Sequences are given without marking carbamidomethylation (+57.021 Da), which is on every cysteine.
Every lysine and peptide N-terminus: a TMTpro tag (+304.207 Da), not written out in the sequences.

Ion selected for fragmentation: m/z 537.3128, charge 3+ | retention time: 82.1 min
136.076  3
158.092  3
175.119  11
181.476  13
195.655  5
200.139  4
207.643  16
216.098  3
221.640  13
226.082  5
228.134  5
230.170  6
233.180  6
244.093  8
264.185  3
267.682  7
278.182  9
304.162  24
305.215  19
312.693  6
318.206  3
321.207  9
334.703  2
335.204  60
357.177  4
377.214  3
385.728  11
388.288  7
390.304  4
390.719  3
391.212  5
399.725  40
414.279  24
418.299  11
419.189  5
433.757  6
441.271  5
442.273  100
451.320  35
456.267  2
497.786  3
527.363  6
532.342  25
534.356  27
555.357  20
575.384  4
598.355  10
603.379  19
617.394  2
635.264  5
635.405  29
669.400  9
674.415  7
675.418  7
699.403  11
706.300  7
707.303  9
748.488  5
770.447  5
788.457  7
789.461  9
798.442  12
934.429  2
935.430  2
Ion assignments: 451.320 y1, 598.355 y2, 699.403 y3, 442.273 b1, 221.640 b1(2+), 555.357 b2, 278.182 b2(2+), 669.400 b3, 335.204 b3(2+), 798.442 b4, 399.725 b4(2+), 456.267 b5(2+), 534.356 y2-CH4SO, 635.405 y3-CH4SO, 748.488 y4-CH4SO, 390.719 b4-H2O(2+), 391.212 b4-NH3(2+), 497.786 b6-H2O(2+), 414.279 a1, 527.363 a2, 770.447 a4, 200.139 int(IN-CO), 216.098 int(NE-CO), 226.082 int(NE-H2O), 228.134 int(IN), 244.093 int(NE), 357.177 int(INE), 305.215 cleaved tag
Top hit: HINELTM[+15.9949]K
ID confidence: 99%
Mass error: +0.7 ppm
Explained intensity: 63%
Bond coverage: 7 of 7
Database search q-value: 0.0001
Neutral mass: 1608.917 Da
Order not fixed by the main ion series: none

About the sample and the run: Organisms in this study: Homo sapiens and Mus musculus. Sample conditions: run type: fraction series; material: hippocampus; tmt channels: wild type and Crbn knockout mice (4 each); fraction: 14. The peptides come from proteins digested with trypsin. Precursors were fragmented using HCD; instrument: Orbitrap Eclipse.